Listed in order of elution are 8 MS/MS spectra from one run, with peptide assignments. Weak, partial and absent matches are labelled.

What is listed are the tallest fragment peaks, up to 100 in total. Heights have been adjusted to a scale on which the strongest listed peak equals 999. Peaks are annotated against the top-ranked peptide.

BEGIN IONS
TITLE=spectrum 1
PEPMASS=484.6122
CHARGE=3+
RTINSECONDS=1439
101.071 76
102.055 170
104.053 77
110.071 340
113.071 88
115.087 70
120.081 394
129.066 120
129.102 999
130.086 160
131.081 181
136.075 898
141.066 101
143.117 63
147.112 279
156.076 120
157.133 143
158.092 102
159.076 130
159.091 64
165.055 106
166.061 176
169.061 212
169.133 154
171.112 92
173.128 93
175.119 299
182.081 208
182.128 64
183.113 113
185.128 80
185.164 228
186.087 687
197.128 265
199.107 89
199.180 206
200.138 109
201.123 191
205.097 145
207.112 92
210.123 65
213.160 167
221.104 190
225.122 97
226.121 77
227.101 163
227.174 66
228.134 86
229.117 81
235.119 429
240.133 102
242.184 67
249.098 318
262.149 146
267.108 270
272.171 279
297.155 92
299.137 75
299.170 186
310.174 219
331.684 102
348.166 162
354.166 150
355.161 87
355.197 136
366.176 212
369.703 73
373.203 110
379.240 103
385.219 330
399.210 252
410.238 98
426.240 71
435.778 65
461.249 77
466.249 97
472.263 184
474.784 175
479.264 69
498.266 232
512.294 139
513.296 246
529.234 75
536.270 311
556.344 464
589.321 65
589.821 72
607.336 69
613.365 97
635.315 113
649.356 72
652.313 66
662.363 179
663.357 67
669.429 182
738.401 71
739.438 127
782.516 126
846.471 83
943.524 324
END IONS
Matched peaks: [(136.08, "Y immonium"), (110.07, "H immonium"), (249.10, "b2-H2O+"), (536.27, "y4+"), (267.11, "b2+"), (310.17, "y2+"), (366.18, "b3+"), (182.08, "y1+"), (102.06, "a1+"), (348.17, "b3-H2O+"), (355.20, "PEK internal"), (240.13, "b4++"), (461.25, "b4-H2O+"), (649.36, "y5+"), (479.26, "b4+")]
Top candidate: EHVIKPVIPEKY
Match probability: 0.90
Molecular formula: C69H110N16O18 | Precursor error: -2.5 ppm | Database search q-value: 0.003

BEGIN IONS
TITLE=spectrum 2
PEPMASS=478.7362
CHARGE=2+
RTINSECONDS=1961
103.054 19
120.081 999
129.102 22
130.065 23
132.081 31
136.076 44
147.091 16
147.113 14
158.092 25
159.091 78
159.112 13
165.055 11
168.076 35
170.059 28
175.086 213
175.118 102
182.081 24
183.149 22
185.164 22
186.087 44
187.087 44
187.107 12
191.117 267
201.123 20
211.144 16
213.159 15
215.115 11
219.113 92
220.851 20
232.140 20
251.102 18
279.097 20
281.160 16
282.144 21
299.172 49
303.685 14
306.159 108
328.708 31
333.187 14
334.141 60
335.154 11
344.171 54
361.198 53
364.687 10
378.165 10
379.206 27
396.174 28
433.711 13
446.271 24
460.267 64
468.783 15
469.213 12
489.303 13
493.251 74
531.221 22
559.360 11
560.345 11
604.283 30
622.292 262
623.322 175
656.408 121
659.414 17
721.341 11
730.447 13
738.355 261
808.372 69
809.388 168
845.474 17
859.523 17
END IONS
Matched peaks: [(120.08, "F immonium"), (191.12, "a2+"), (738.36, "y5+"), (623.32, "y4+"), (809.39, "y6+"), (175.12, "y1+"), (219.11, "b2+"), (159.09, "W immonium"), (460.27, "y3+"), (334.14, "b3+"), (344.17, "y2-NH3+"), (361.20, "y2+"), (136.08, "Y immonium"), (158.09, "y1-NH3+"), (279.10, "DY internal"), (251.10, "DY-CO internal"), (378.17, "DYV internal")]
Top candidate: FADYVWR
Match probability: 0.99
Molecular formula: C47H61N11O11 | Precursor error: +2.8 ppm | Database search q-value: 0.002

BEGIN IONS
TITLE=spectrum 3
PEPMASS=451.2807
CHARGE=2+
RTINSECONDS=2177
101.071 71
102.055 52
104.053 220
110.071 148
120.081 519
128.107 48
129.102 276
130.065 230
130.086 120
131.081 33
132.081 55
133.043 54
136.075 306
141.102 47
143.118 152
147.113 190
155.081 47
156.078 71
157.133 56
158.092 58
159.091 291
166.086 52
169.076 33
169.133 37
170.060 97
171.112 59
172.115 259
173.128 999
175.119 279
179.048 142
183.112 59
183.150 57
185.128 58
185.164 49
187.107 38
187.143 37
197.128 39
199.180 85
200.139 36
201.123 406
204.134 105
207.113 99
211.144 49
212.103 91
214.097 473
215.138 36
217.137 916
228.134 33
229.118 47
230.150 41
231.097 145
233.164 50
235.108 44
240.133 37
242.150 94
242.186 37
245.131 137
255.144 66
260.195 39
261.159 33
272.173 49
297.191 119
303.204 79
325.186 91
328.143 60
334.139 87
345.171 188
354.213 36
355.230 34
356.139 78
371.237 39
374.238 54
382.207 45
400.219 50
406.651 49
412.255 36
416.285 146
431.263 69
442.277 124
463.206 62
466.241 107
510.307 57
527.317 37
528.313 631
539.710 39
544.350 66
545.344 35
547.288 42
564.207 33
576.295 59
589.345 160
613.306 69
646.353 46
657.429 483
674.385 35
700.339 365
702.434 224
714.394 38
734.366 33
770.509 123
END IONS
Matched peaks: [(217.14, "a2+"), (657.43, "y6+"), (129.10, "y1-H2O+"), (104.05, "M immonium"), (147.11, "y1+"), (416.29, "y4+"), (245.13, "b2+"), (442.28, "precursor-H2O++"), (770.51, "y7+"), (130.09, "y1-NH3+"), (303.20, "y3+"), (101.07, "Q immonium"), (527.32, "y5-NH3+"), (412.26, "LQLG internal"), (355.23, "ILQ internal")]
Top candidate: MILQLGVK
Match probability: 0.85
Molecular formula: C41H76N10O10S | Precursor error: +0.2 ppm | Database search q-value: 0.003

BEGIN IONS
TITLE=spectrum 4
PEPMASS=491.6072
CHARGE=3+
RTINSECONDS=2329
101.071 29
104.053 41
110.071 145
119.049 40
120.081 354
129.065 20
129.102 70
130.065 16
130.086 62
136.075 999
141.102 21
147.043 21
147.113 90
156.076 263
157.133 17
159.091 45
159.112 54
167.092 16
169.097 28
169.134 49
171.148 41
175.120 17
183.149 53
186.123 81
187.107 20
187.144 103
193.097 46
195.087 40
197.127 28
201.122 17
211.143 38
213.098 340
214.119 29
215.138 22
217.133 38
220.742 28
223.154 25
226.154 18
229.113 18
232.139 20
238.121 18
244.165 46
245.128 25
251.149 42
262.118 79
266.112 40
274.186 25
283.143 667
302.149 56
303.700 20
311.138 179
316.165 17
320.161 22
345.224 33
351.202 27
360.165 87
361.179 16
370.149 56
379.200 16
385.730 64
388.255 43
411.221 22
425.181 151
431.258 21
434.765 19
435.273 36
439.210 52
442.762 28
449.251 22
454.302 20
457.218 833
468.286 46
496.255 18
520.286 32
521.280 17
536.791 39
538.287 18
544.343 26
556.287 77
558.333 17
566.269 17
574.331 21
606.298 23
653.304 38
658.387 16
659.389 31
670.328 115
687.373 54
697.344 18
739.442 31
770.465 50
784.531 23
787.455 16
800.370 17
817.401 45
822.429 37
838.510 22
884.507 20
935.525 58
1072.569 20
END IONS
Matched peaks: [(136.08, "Y immonium"), (110.07, "H immonium"), (147.11, "y1+"), (129.10, "y1-H2O+"), (130.09, "y1-NH3+"), (935.53, "y8+"), (687.37, "y12++"), (159.11, "a2+"), (536.79, "y9++"), (822.43, "y7+"), (520.29, "b5-H2O+"), (169.10, "b2-H2O+"), (544.34, "y5+"), (431.26, "y4+"), (187.11, "b2+"), (1072.57, "y9+")]
Top candidate: VSTLHLYDIANVK
Match probability: 0.90
Molecular formula: C67H109N17O20 | Precursor error: -2.5 ppm | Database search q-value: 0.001

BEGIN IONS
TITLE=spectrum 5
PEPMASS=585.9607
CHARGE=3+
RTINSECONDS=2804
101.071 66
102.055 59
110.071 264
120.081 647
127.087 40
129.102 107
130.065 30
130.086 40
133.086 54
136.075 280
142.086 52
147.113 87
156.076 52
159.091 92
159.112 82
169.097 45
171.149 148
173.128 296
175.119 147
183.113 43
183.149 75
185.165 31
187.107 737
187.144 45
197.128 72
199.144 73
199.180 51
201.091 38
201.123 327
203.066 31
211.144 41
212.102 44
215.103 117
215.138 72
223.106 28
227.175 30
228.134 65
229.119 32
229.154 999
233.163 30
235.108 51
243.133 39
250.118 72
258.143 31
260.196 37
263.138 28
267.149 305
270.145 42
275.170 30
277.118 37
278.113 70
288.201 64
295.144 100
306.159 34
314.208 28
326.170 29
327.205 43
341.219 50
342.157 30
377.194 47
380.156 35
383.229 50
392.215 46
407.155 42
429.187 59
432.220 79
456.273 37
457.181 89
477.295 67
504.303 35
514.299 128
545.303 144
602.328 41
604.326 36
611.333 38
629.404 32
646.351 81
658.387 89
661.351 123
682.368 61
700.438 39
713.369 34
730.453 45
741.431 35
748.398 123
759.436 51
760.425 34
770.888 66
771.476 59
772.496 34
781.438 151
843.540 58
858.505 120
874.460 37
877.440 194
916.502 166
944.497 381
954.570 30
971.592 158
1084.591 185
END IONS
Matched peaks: [(187.11, "a2+"), (120.08, "F immonium"), (110.07, "H immonium"), (1084.59, "y10+"), (175.12, "y1+"), (661.35, "y6+"), (215.10, "b2+"), (457.18, "DGFH internal"), (770.89, "y14++"), (377.19, "y3+"), (327.21, "LNV internal"), (611.33, "y11++"), (874.46, "y8+"), (604.33, "y5+"), (760.43, "y7+"), (306.16, "y2+"), (713.37, "y13++"), (342.16, "GFH internal")]
Top candidate: DVDGFHPLNVGNLAMR at M+1
Match probability: 0.95
Molecular formula: C76H119N23O23S | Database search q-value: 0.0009

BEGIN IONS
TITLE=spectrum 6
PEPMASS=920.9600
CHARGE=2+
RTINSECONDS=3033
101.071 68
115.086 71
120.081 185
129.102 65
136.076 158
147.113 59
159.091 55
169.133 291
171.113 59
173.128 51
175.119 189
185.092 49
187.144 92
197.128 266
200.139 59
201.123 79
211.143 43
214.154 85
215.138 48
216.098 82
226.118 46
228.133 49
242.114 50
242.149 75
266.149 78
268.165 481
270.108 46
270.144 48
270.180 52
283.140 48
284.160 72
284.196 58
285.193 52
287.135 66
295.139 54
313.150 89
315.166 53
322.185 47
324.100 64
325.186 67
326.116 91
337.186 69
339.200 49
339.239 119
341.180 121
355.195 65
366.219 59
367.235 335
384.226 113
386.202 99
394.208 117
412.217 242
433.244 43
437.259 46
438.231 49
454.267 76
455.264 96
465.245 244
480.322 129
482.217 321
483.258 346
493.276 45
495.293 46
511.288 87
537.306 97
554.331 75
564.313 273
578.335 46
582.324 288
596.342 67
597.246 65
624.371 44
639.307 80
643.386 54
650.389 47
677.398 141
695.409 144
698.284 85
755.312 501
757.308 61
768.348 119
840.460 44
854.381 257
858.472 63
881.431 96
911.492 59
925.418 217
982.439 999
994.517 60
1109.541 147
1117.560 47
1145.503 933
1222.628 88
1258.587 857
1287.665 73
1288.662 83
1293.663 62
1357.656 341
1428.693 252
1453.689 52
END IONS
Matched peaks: [(982.44, "y9+"), (1145.50, "y10+"), (1258.59, "y11+"), (755.31, "y6+"), (268.17, "PVA internal"), (483.26, "b6+"), (1357.66, "y12+"), (367.24, "PVAV internal"), (482.22, "y3+"), (169.13, "PV-CO internal"), (582.32, "b7+"), (564.31, "b7-H2O+"), (197.13, "PV internal"), (854.38, "y7+"), (1428.69, "y13+"), (465.25, "b6-H2O+"), (412.22, "b5+"), (925.42, "y8+"), (175.12, "y1+"), (120.08, "F immonium"), (136.08, "Y immonium"), (695.41, "b8+"), (677.40, "b8-H2O+"), (341.18, "GSPV internal"), (394.21, "b5-H2O+"), (384.23, "a5+"), (455.26, "a6+"), (313.15, "b4+"), (216.10, "b3+"), (266.15, "SPV-H2O internal"), (554.33, "a7+"), (284.16, "SPV internal"), (101.07, "a2+"), (355.20, "SPVA internal"), (597.25, "y4+"), (858.47, "b9+"), (171.11, "VA internal"), (284.20, "AVL internal"), (295.14, "b4-H2O+"), (270.18, "VAV internal"), (242.11, "GSP internal"), (228.13, "GAV internal"), (185.09, "SP internal"), (322.19, "y2+"), (840.46, "b9-H2O+"), (433.24, "VLYG internal")]
Top candidate: AGSPVAVLYGAVGTDC(+57.02)FR at M+1
Match probability: 0.99
Molecular formula: C81H126N22O25S | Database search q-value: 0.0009

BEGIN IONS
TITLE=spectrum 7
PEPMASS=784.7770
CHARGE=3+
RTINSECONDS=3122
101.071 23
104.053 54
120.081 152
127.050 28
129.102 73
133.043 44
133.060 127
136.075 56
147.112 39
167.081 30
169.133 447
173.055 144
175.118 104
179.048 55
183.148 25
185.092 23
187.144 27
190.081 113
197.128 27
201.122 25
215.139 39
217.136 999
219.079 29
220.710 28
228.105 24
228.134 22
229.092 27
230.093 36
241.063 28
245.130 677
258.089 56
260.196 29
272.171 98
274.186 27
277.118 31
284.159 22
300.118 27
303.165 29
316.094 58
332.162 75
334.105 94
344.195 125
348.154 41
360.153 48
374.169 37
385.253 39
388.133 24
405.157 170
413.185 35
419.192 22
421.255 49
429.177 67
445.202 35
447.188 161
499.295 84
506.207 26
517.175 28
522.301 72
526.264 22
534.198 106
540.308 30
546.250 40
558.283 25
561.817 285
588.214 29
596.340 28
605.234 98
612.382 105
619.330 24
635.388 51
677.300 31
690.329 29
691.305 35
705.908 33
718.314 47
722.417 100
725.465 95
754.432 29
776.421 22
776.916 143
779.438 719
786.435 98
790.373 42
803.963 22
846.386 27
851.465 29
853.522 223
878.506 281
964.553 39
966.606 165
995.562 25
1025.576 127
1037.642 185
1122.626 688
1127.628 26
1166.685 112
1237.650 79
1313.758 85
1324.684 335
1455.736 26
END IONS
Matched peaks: [(173.06, "y2-NH3+"), (133.06, "y1+"), (1025.58, "b21++"), (190.08, "y2+"), (303.17, "y3+"), (754.43, "b15++"), (596.34, "b12-H2O++"), (101.07, "Q immonium"), (803.96, "b16++")]
Top candidate: KPVVNLGGETLTIGQVAAISTIGN
Match probability: 0.45

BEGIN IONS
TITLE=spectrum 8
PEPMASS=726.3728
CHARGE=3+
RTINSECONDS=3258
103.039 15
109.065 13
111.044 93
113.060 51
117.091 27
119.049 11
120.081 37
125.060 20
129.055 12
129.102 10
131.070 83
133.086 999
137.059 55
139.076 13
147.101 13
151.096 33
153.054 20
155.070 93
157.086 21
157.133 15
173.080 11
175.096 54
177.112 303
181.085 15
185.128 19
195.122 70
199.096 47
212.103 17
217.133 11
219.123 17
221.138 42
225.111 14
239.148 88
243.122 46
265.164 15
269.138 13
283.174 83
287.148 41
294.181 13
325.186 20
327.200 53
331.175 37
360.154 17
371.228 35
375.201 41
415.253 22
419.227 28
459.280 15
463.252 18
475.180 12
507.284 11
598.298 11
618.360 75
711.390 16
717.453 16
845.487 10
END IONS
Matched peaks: [(618.36, "y5+"), (120.08, "F immonium"), (185.13, "b2+"), (711.39, "b7-H2O+"), (157.13, "a2+"), (294.18, "y2+"), (598.30, "b6-H2O+"), (845.49, "y7+"), (129.10, "y1-H2O+")]
Top candidate: ALLC(+57.02)GTLPFDDENIPNLFK
Match probability: 0.60

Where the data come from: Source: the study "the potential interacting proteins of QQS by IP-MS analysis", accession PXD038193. Organism(s): Arabidopsis thaliana. Sample details: material: anthers; time: flower stage 12-15; genotype: QQS overexpression (35S:QQS-Flag); extract: anti-FLAG immunoprecipitation. Enzymatic digestion was performed using trypsin. Precursors were fragmented using HCD; instrument: LTQ.